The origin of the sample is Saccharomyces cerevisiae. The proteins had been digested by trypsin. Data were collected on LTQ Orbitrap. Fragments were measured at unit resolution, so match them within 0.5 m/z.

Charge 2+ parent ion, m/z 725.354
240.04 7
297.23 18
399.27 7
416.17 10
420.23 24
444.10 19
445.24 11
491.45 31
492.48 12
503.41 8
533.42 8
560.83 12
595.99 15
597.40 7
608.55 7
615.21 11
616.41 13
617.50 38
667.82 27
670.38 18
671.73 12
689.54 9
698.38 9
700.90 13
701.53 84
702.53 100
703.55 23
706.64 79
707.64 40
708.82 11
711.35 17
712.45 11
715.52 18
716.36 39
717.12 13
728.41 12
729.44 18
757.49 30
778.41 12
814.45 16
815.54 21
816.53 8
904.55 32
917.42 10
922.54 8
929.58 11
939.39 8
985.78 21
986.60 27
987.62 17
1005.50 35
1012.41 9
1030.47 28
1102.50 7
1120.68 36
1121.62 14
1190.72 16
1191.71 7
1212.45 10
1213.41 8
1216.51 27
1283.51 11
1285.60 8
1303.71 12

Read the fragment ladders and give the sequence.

The precursor is at m/z 725.354, its charge is 2+, and its neutral mass is 1448.693 Da.

Here is the y series, read from the C-terminus and starting from water plus a proton (19.018):
y? 420.23: +401.21 = an unread stretch
y? 533.42: +113.19 = L/I
y? 670.38: +136.96 = H
y? 757.49: +87.11 = S
y? 904.55: +147.06 = F
y? 1005.50: +100.95 = T
y? 1120.68: +115.18 = D
From: last y ion; to: whole peptide (MH+); difference: 329.02 = an unread stretch

Reading the b ions from the N-terminus, with a proton (1.007) as the start:
b? 445.24: +444.23 = an unread stretch
b? 917.42: +472.18 = an unread stretch
b? 1030.47: +113.05 = L/I
b? 1216.51: +186.04 = W
b? 1303.71: +87.20 = S
From: last b ion; to: whole peptide (MH+ - H2O); difference: 127.98 = K/Q

Putting the steps together: (329.02 Da)DTFSHLWS(K/Q). This is not a full sequence. I and L are not distinguished.

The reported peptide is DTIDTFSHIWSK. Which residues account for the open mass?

329.02 Da is DTI, whose residues add up to 329.159.
Peptide mass: 1448.694 Da (calculated).

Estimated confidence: 99%
Peaks accounted for: 420.23 is y3; 445.24 is b4; 503.41 is y8++; 533.42 is y4; 560.83 is y9++; 617.50 is y10++; 667.82 is y11++; 670.38 is y5; 716.36 is precursor-H2O++; 757.49 is y6; 904.55 is y7; 917.42 is b8; 1005.50 is y8; 1012.41 is b9-H2O; 1030.47 is b9; 1102.50 is y9-H2O; 1120.68 is y9; 1121.62 is y9 isotope; 1216.51 is b10; 1285.60 is b11-H2O; 1303.71 is b11